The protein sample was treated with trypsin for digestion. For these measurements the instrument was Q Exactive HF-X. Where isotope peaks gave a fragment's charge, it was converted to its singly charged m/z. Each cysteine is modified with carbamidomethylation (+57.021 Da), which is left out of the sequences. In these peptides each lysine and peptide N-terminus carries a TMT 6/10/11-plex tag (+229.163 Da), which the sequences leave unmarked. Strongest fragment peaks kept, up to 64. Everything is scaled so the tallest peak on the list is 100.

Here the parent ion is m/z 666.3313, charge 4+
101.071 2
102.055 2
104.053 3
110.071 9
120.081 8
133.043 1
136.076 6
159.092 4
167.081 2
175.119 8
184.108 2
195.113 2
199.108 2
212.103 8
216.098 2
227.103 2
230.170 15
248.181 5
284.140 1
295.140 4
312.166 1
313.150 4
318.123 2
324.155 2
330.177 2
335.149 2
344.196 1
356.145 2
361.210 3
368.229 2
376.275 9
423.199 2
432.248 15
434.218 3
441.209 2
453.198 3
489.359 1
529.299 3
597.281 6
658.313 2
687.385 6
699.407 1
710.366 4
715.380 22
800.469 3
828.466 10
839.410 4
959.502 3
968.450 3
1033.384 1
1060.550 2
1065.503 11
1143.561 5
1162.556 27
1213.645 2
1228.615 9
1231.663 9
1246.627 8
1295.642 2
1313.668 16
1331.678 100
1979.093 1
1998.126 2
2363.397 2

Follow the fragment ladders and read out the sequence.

The precursor at m/z 666.3313 with charge 4+ has a neutral mass of 2661.296 Da.

Here is the y series, read from the C-terminus and starting from water plus a proton (19.018):
y1 175.119: +156.101 = R
y2 335.149: +160.030 = C(+57.02)
y3 434.218: +99.069 = V
y4 597.281: +163.063 = Y
y5 710.366: +113.085 = L/I
y6 839.410: +129.044 = E
y7 968.450: +129.040 = E
y8 1065.503: +97.053 = P
y9 1162.556: +97.053 = P
Going from the last y ion to the whole peptide (MH+): 1499.75 = a gap that this step does not resolve

Stepping through the b ions from the N-terminus, beginning from a proton (1.007):
b1 361.210: +360.203 = M with the terminal +229.16
b2 432.248: +71.038 = A
b3 529.299: +97.051 = P
b4 715.380: +186.081 = W
b5 828.466: +113.086 = L/I
b6 959.502: +131.036 = M
b7 1060.550: +101.048 = T

b 1060.550 plus y 1162.556 differs from the neutral mass plus two protons by 440.20 = a gap that this step does not resolve

Result: MAPWLMT<440.20>PPEELYVCR, incomplete where a mass is shown. Read L as L or I.

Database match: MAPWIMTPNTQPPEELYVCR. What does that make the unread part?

Gap 440.20 -> PNTQ (440.202)
Calculated mass 2661.296 Da; observed 2661.296 Da.

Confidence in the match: 0.99
Marked peaks: 101.07 imm Q; 102.06 imm E; 104.05 imm M; 133.04 imm C(cam); 136.08 imm Y; 159.09 imm W; 175.12 y1; 230.17 tag ion; 295.14 TPN-H2O internal; 313.15 TPN internal; 318.12 y2-NH3; 324.16 PPE internal; 335.15 y2; 356.15 PEE internal; 361.21 b1; 432.25 b2; 434.22 y3; 441.21 PNTQ internal; 453.20 PPEE internal; 529.30 b3; 597.28 y4; 687.39 a4; 710.37 y5; 715.38 b4; 800.47 a5; 828.47 b5; 839.41 y6; 959.50 b6; 968.45 y7; 1060.55 b7; 1065.50 y8; 1162.56 y9